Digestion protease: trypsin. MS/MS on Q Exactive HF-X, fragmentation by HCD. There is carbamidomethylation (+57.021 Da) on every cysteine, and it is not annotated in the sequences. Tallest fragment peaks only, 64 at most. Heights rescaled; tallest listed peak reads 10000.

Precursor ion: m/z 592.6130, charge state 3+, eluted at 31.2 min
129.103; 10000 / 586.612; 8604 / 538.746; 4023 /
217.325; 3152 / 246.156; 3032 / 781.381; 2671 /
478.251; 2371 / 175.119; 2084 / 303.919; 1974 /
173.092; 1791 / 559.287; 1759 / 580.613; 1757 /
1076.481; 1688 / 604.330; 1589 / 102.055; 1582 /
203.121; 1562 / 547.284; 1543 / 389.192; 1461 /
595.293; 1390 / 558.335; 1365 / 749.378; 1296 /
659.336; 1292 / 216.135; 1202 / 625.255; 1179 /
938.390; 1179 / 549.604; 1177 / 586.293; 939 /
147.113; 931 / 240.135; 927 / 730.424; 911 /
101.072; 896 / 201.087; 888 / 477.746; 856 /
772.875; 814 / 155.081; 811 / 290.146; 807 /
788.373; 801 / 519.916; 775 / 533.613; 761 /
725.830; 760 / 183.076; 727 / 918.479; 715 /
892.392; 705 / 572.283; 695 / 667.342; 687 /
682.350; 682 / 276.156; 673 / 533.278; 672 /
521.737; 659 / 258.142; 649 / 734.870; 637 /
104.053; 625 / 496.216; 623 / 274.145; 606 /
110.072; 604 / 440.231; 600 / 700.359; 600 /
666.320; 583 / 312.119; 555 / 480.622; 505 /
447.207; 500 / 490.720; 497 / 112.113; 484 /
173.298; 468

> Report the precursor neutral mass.
Subtract 1.00728 from the m/z and multiply the result by 3: 1774.817 Da.

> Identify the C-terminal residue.
That is arginine (R).

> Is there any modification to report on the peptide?
Nope.

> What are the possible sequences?
1. EAEEKLPSDTEKEDR: very high

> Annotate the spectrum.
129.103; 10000 unassigned / 586.612; 8604 precursor-H2O^3 / 538.746; 4023 y9^2 /
217.325; 3152 unassigned / 246.156; 3032 unassigned / 781.381; 2671 unassigned /
478.251; 2371 unassigned / 175.119; 2084 y1 / 303.919; 1974 unassigned /
173.092; 1791 a2 / 559.287; 1759 unassigned / 580.613; 1757 unassigned /
1076.481; 1688 y9 / 604.330; 1589 unassigned / 102.055; 1582 a1 /
203.121; 1562 unassigned / 547.284; 1543 y4 / 389.192; 1461 y6^2 /
595.293; 1390 y10^2 / 558.335; 1365 unassigned / 749.378; 1296 unassigned /
659.336; 1292 y11^2 / 216.135; 1202 unassigned / 625.255; 1179 unassigned /
938.390; 1179 unassigned / 549.604; 1177 y14^3 / 586.293; 939 y10-H2O^2 /
147.113; 931 unassigned / 240.135; 927 unassigned / 730.424; 911 unassigned /
101.072; 896 unassigned / 201.087; 888 b2 / 477.746; 856 unassigned /
772.875; 814 unassigned / 155.081; 811 unassigned / 290.146; 807 y2 /
788.373; 801 y13^2 / 519.916; 775 unassigned / 533.613; 761 unassigned /
725.830; 760 unassigned / 183.076; 727 b2-H2O / 918.479; 715 unassigned /
892.392; 705 y7 / 572.283; 695 unassigned / 667.342; 687 unassigned /
682.350; 682 b6-H2O / 276.156; 673 unassigned / 533.278; 672 unassigned /
521.737; 659 unassigned / 258.142; 649 unassigned / 734.870; 637 unassigned /
104.053; 625 unassigned / 496.216; 623 unassigned / 274.145; 606 y4^2 /
110.072; 604 unassigned / 440.231; 600 unassigned / 700.359; 600 b6 /
666.320; 583 unassigned / 312.119; 555 b3-H2O / 480.622; 505 unassigned /
447.207; 500 unassigned / 490.720; 497 unassigned / 112.113; 484 unassigned /
173.298; 468 unassigned